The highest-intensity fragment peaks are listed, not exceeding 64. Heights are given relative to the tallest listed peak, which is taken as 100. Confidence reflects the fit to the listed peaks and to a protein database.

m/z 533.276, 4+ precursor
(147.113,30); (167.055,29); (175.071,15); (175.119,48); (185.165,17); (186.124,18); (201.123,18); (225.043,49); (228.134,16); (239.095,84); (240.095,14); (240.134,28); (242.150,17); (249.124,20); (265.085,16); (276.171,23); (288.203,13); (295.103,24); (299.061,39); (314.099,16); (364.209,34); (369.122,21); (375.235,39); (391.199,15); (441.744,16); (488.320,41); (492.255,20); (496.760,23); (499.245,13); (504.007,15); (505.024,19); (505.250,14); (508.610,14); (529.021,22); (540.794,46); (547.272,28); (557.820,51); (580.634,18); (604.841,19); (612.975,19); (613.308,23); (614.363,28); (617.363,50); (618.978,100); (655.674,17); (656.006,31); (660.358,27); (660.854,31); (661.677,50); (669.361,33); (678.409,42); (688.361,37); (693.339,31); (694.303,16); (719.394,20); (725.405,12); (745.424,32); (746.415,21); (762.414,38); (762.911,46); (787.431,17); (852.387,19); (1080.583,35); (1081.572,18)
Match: FKDSQ[Deamidated]SVEKPTHQELSLR
Assignment confidence: fairly high, 95%
Modified residues: deamidation on Q5 | Formula: C92H148N26O32 | Calculated mass: 2129.0753 Da | Share of listed intensity explained: 48% | Backbone bonds with an ion: 15 of 17 | Protein: Eukaryotic translation initiation factor 4G1, isoform B (eIF4G1, A8DZ29) | Taxon: Drosophila melanogaster
Fragment assignments:
175.119 y1
288.203 y2
375.235 y3
488.320 y4
617.363 y5
745.424 y6
441.744 y7(2+)
1080.583 y9
540.794 y9(2+)
604.841 y10(2+)
669.361 y11(2+)
762.414 y13(2+)
508.610 y13(3+)
580.634 y15(3+)
618.978 y16(3+)
661.677 y17(3+)
276.171 b2
391.199 b3
694.303 b6
693.339 b12(2+)
505.250 b13(3+)
364.209 y6-18(2+)
660.358 y11-18(2+)
660.854 y11-17(2+)
529.021 parent-17(4+)
201.123 internal LS
762.911 y13(2+) iso1

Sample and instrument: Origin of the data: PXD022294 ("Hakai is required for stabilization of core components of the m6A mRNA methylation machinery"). This sample is of Drosophila melanogaster origin. The peptides come from proteins digested with trypsin. Instrument: Q Exactive Plus, HCD.